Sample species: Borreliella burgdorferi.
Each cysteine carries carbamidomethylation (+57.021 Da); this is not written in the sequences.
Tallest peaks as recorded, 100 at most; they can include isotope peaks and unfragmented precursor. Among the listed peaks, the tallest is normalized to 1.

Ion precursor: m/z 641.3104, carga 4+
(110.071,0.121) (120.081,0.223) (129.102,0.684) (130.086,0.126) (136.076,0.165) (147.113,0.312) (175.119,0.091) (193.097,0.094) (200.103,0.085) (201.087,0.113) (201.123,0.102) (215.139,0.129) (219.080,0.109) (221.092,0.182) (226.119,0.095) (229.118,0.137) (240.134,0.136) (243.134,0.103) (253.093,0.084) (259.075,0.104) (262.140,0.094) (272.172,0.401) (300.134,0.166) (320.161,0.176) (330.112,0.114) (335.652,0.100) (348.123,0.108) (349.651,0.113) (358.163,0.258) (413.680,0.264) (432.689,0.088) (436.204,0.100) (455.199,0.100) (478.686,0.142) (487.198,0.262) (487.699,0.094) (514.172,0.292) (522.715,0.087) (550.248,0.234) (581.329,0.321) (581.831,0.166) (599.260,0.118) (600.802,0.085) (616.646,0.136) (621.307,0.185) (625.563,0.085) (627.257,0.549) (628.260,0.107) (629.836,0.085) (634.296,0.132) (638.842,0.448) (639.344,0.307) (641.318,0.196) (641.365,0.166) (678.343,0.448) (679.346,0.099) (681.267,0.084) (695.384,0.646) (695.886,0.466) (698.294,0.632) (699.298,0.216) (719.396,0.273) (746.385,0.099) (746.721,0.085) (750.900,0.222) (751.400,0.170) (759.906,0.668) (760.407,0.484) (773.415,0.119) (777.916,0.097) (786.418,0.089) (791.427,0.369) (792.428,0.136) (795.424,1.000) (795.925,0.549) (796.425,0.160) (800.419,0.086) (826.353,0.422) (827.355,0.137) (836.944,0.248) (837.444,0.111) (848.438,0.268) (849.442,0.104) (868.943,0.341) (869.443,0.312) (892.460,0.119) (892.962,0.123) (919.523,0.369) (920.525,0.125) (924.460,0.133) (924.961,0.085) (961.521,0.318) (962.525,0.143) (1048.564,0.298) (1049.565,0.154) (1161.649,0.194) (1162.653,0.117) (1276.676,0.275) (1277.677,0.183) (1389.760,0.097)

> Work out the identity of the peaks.
y14++ at 795.424; y1-H2O at 129.102; y13++ at 759.906; y12++ at 695.384; b6 at 698.294; b5 at 627.257; y14++ isotope at 795.925; y13++ isotope at 760.407; y12++ isotope at 695.886; y11++ at 638.842; y6 at 678.343; b7 at 826.353; y7 at 791.427; y8 at 919.523; y15++ at 868.943; y10++ at 581.329; y1 at 147.113; y15++ isotope at 869.443; y11++ isotope at 639.344; y9 at 1048.564; b4 at 514.172; y11 at 1276.676; b7++ at 413.680; b8++ at 487.198; int EID at 358.163; y15-CH4SO++ at 836.944; y5 at 550.248; y13-H2O++ at 750.900; b6 isotope at 699.298; prec++++ at 641.318; y10 at 1161.649; y11 isotope at 1277.677; y13-H2O++ isotope at 751.400; y10++ isotope at 581.831; y14++ 2nd isotope at 796.425; y9 isotope at 1049.565; b8-NH3++ at 478.686; b7 isotope at 827.355; int DL at 229.118; y7 isotope at 792.428; y16-NH3++ at 924.460; b6-CH4SO at 634.296; int EI-CO at 215.139; y1-NH3 at 130.086; y8 isotope at 920.525; imm H at 110.071; y7-H2O at 773.415; a5 at 599.260; y10 isotope at 1162.653; int M(ox)AE-H2O at 330.112; b6++ at 349.651; int AE at 201.087; y15-CH4SO++ isotope at 837.444; int M(ox)A at 219.080; int M(ox)AE at 348.123; b5 isotope at 628.260; int EI at 243.134; int DL-CO at 201.123; y4 at 436.204; y6 isotope at 679.346; y12 at 1389.760; b8++ isotope at 487.699; y2 at 262.140; y14-H2O++ at 786.418; b9++ at 522.715; y16-NH3++ isotope at 924.961; y11-H2O++ at 629.836; int AQ at 200.103; int HD at 253.093; b6-NH3 at 681.267

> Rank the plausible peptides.
NM(ox)HDLAQM(ox)AEIDLEKIKNSSDK
Conf.: almost certain

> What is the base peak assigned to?
Ion: y14++. m/z: 795.424. Corresponds to the last 14 residues (AEIDLEKIKNSSDK), charge 2+.

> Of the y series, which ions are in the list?
y1, y2, y4, y5, y6, y7, y8, y9, y10, y11, y12, y13, y14 and y15.

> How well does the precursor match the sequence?
The m/z should be 641.3098 in theory, so the error is +0.9 ppm.